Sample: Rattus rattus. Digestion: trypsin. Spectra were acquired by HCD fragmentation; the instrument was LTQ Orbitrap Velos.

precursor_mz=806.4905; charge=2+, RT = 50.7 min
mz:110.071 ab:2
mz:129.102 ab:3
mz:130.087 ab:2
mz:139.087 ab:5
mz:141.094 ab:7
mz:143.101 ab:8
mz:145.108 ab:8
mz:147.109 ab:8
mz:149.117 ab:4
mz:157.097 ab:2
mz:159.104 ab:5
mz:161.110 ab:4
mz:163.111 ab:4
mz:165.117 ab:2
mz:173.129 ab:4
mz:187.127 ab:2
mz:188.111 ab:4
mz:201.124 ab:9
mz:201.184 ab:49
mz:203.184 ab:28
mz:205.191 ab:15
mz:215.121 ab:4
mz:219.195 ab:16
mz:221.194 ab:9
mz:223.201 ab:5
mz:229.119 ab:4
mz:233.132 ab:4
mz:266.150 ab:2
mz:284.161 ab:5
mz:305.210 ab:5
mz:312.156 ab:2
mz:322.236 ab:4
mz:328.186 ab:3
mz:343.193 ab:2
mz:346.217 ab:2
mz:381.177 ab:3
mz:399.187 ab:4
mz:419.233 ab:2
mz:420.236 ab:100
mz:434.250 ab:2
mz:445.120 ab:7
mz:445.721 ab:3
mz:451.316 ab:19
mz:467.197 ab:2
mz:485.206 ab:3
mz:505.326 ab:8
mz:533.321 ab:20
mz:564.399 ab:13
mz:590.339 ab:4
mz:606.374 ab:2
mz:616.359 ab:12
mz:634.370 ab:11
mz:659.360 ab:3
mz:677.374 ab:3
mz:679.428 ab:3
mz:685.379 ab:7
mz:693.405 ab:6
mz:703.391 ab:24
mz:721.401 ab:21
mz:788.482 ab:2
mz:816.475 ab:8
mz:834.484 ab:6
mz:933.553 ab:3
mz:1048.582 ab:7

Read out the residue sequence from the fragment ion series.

The precursor is at m/z 806.4905, its charge is 2+, and its neutral mass is 1610.966 Da.

y series, reading in from the C-terminus, initial value water plus a proton (19.018):
y1 451.316: +432.298 = K(+304.21)
y2 564.399: +113.083 = L/I
y3 679.428: +115.029 = D
From the last y ion up to MH+: 932.55 = an unresolved gap

Take a proton (1.007) as the start and read the b series from the N-terminus:
b1 420.236: +419.229 = D with the terminal +304.21
b2 533.321: +113.085 = L/I
b3 634.370: +101.049 = T
b4 721.401: +87.031 = S
b5 834.484: +113.083 = L/I
b6 933.553: +99.069 = V
b7 1048.582: +115.029 = D
Last b -> MH+ - H2O (whole peptide): 545.38 = tentatively K(+304.21) + L/I, order unknown

It matches (itraq8)-DLTSIVDIK(itraq8), which is 1610.970 Da by calculation. Note that the steps do not separate L from I.

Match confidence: almost certain
Peak assignments:
  173.13 int(SI-CO)
  201.12 int(SI)
  229.12 int(DI)
  305.21 tag ion
  328.19 int(IVD)
  420.24 b1+
  451.32 y1+
  505.33 a2+
  533.32 b2+
  564.40 y2+
  606.37 a3+
  616.36 b3-H2O+
  634.37 b3+
  679.43 y3+
  693.41 a4+
  703.39 b4-H2O+
  721.40 b4+
  816.48 b5-H2O+
  834.48 b5+
  933.55 b6+
  1048.58 b7+